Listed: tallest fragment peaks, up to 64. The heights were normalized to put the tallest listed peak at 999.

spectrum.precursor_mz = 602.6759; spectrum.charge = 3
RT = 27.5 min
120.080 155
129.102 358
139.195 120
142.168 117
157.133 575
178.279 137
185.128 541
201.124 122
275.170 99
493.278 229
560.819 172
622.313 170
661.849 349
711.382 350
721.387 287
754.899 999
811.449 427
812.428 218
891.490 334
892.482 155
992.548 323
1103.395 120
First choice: ALISVSDKTGIVEFAQK
Assignment confidence: 0.90
PTMs: none
Molecular formula: C81H136N20O26
Calculated monoisotopic mass: 1804.9935 Da
Explained intensity: 86%
Bonds covered: 11 of 16
Protein: Bifunctional purine biosynthesis protein PurH (purH, A0A4P9C793)
Location: 3-19
Stretches of unproven order: A1-L2, S6-D7, G10-I11, F14-A15, Q16-K17
Labelled peaks: 120.080 [immonium F], 129.102 [y1-H2O], 157.133 [a2], 185.128 [b2], 201.124 [IS internal], 275.170 [y2], 493.278 [y4], 560.819 [y10++], 622.313 [y5], 661.849 [y12++], 711.382 [y13++], 721.387 [y6], 754.899 [y14++], 811.449 [y15++], 891.490 [y8], 992.548 [y9]

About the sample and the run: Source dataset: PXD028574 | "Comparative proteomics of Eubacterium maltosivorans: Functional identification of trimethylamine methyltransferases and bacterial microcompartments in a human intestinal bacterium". The biological material was derived from Eubacterium maltosivorans. Recorded for this sample: material: cells; medium: basal medium with 2.5 g/L peptone and 2.5 g/L yeast extract; time: late exponential phase. enzyme=trypsin. Spectra were acquired by HCD fragmentation; the instrument was Orbitrap Exploris 480.